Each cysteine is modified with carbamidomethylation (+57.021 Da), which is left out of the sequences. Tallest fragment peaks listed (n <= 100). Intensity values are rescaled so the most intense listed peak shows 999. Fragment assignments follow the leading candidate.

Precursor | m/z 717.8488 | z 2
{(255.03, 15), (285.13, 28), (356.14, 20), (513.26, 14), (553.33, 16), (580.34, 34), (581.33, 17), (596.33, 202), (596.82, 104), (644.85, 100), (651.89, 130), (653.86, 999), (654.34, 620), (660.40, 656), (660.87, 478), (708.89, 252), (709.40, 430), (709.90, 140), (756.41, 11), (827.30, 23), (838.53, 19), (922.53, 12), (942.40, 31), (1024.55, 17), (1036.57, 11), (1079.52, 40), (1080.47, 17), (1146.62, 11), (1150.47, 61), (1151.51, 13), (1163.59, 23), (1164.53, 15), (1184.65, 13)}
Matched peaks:
- 580.34: y4
- 581.33: y4 iso1
- 644.85: b10++
- 660.40: y10++
- 708.89: precursor-H2O++
- 827.30: a7
- 1163.59: y9
- 1164.53: y9 iso1
Match: DRQIGREWCSK (very high, 99%)
PTMs: only the fixed ones | Formula: C59H95N21O19S | Share of listed intensity explained: 24% | Cleavages seen: 4 of 10 | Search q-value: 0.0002 | Residues whose order the peaks leave open: Q3-E7, W8-S10

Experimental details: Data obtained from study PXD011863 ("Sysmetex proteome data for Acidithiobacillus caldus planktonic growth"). The sample was taken from Acidithiobacillus caldus. Proteins were subjected to digestion with trypsin. For these measurements the instrument was LTQ Orbitrap Elite. Low-resolution MS/MS; allow 0.5 m/z on fragment masses.